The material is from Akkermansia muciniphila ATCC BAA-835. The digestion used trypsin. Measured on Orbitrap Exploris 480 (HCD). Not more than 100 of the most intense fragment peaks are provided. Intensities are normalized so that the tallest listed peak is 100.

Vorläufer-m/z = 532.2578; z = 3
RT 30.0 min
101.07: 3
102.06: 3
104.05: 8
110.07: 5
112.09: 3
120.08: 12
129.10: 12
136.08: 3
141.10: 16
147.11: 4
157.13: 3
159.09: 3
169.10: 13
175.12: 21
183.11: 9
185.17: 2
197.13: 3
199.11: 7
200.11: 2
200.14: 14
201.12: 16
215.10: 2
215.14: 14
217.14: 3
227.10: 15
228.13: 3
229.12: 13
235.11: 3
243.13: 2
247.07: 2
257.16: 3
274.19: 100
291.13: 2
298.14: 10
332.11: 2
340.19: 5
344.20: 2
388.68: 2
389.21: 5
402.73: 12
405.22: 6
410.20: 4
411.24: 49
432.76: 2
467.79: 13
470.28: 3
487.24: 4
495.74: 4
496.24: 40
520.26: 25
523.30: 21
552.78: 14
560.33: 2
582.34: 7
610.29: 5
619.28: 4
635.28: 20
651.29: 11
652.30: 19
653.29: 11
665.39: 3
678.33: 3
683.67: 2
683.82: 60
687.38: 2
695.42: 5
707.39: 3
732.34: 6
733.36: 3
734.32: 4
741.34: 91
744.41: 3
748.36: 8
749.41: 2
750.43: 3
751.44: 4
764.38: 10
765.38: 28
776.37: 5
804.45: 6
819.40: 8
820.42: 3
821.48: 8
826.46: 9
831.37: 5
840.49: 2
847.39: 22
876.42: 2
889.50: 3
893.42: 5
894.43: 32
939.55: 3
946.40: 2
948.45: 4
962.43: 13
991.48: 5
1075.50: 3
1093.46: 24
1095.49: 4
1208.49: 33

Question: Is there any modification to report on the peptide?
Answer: No.

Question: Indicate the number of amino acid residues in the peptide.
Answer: Residue count: 13.

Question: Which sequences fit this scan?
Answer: IDFDREALDMDVR (0.99)

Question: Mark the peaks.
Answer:
imm. E	102.06
imm. M	104.05
imm. R-NH3	112.09
imm. F	120.08
y1+	175.12
a2+	201.12
internal DV	215.10
b2+	229.12
internal DM	247.07
y2-NH3+	257.16
y2+	274.19
b6++	388.68
y3+	389.21
y7++	410.20
y4+	520.26
y9++	552.78
y10++	610.29
y5+	635.28
y11++	683.82
y12-H2O++	732.34
y12++	741.34
y6+	748.36
y7+	819.40
b7+	847.39
y8+	948.45
b9+	1075.50